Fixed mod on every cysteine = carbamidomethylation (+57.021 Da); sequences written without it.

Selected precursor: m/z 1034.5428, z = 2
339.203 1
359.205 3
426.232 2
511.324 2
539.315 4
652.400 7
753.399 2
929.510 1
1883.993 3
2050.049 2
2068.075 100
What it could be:
1) SPQLLIYNAN[Deamidated]SLHTGVPSR (confidence 70%)
2) SPQLLIYN[Deamidated]ANSLHTGVPSR (confidence 10%)
3) something else (confidence 20%)
The doubt is over which residue is modified.
Explained peaks for the first candidate:
339.203 1 unassigned
359.205 3 y3
426.232 2 b4
511.324 2 a5
539.315 4 b5
652.400 7 b6
753.399 2 y7
929.510 1 b8
1883.993 3 y17
2050.049 2 unassigned
2068.075 100 p

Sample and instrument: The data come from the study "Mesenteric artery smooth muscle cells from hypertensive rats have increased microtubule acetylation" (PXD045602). The sample under study is from Rattus norvegicus. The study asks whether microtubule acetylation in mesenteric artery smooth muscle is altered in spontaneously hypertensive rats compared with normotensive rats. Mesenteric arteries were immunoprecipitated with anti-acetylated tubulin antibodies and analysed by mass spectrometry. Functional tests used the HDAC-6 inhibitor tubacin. Sample details: material: mesenteric artery; extract: anti-acetylated tubulin immunoprecipitation, trypsin and Glu-C digest. The proteins had been digested by trypsin. Mass spectrometer: timsTOF Pro. Peaks come from MaxQuant's processed lists, in which most multiply charged fragments are given as 1+.